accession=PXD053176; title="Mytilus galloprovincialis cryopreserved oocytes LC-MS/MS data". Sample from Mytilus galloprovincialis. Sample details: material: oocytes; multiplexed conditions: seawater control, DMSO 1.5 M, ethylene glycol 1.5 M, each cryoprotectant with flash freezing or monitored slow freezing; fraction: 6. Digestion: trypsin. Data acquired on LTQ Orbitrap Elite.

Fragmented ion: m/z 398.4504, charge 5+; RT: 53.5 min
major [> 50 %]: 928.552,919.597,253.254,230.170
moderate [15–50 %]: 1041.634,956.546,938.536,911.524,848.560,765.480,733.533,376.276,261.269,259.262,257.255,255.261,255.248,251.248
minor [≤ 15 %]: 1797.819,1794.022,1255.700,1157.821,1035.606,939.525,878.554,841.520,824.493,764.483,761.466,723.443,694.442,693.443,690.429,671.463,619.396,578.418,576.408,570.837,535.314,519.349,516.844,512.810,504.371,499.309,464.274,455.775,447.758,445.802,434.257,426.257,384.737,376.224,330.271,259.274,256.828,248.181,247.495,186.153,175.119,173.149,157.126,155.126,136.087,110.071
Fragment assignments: y1 +K[+229.1629] 376.276; y2 +K[+229.1629] 733.533; y3 +D 848.560; y4 +A 919.597; y5 2+ +L 516.844; b4 2+ 384.737; b4 3+ 256.828; b6 +TS 956.546; b7 2+ +L 535.314; b8 2+ +A 570.837; b9 +D 1255.700; b4-NH3 2+ 376.224; b5-H2O 2+ 426.257; b6-H2O 938.536; b6-NH3 939.525; a6 928.552; whole tag 230.170
Best hit: [+229.1629]-RRPETSLADK[+229.1629]K[+229.1629]
Certainty: 99%
Modified residues: a TMT 6/10/11-plex tag on the N-terminus, a TMT 6/10/11-plex tag on K10 and a TMT 6/10/11-plex tag on K11; Elemental formula: C78[13C]12H157N22[15N]3O24; Mass error: +0.5 ppm; Neutral mass: 1987.216 Da